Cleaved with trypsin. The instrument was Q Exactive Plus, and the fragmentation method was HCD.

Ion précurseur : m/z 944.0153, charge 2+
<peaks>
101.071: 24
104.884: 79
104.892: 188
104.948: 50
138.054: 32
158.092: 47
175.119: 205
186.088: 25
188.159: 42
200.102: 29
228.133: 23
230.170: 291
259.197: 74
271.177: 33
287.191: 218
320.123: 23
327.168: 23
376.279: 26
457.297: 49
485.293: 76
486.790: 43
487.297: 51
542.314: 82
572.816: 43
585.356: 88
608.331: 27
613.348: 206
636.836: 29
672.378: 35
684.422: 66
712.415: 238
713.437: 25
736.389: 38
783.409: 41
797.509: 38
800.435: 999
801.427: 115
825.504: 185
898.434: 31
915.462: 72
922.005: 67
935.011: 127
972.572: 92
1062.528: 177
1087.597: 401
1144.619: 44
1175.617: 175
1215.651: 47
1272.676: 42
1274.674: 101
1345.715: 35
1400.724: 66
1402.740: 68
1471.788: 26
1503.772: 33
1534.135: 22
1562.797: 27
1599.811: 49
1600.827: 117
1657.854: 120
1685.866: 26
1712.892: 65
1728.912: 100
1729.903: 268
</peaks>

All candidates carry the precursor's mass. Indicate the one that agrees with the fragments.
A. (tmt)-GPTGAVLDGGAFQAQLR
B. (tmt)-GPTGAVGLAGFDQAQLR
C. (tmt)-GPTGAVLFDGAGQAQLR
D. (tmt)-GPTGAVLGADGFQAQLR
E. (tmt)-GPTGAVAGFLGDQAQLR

The answer is C, (tmt)-GPTGAVLFDGAGQAQLR.

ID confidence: confident, 99%
Fragment assignments:
y1 175.12
y4 487.30
y6 672.38
y8 800.44
y9 915.46
y10 1062.53
y11 1175.62
y12 1274.67
y13 1345.72
y14 1402.74
y15 1503.77
y16 1600.83
b1 287.19
b3 485.29
b4 542.31
b5 613.35
b6 712.42
b7 825.50
b8 972.57
b9 1087.60
b10 1144.62
b11 1215.65
b12 1272.68
b13 1400.72
b14 1471.79
b15 1599.81
b16 1712.89
y1-17 158.09
y2-17 271.18
y8-17 783.41
y9-17 898.43
a1 259.20
a3 457.30
a5 585.36
a6 684.42
a7 797.51
precursor-18^2+ 935.01
internal GQ 186.09
internal QA 200.10
internal GAV 228.13
internal FDG 320.12
internal PTGA 327.17
Q immonium 101.07
whole tag 230.17